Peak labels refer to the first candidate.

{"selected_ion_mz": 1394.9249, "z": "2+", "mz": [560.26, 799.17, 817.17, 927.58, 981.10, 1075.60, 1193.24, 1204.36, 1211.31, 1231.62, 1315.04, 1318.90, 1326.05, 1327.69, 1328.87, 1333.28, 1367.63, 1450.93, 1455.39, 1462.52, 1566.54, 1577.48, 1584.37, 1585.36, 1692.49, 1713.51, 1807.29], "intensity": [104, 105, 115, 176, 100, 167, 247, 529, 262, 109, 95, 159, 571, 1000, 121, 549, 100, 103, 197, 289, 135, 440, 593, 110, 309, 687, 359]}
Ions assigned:
y8+	981.10
y10+	1211.31
y11+	1326.05
y12+	1455.39
y13+	1584.37
y14+	1713.51
b8+	817.17
b10+	1075.60
b11+	1204.36
b12+	1333.28
b13+	1462.52
b14+	1577.48
b15+	1692.49
b16+	1807.29
y10-H2O+	1193.24
b8-H2O+	799.17
y13+ iso1	1585.36
Assignment: EAAGDDEEEEEEEDDDDDDDEEED picked at isotope +1 (0.90)
PTMs: none | Formula: C103H142N24O67 | Explained intensity: 73% | Backbone bonds with an ion: 8 of 23 | Residues whose order the peaks leave open: E1-E8, D17-D24

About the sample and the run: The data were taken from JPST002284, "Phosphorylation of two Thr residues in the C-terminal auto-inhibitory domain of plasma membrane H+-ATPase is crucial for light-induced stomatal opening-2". Material from Arabidopsis thaliana was analysed. Conditions of this sample: material: guard cell protoplasts; extract: phosphopeptide enrichment (HAMMOC titania). Proteins were digested with trypsin. Instrument for these spectra: LTQ Orbitrap. Expect fragment mass errors of up to 0.5 m/z.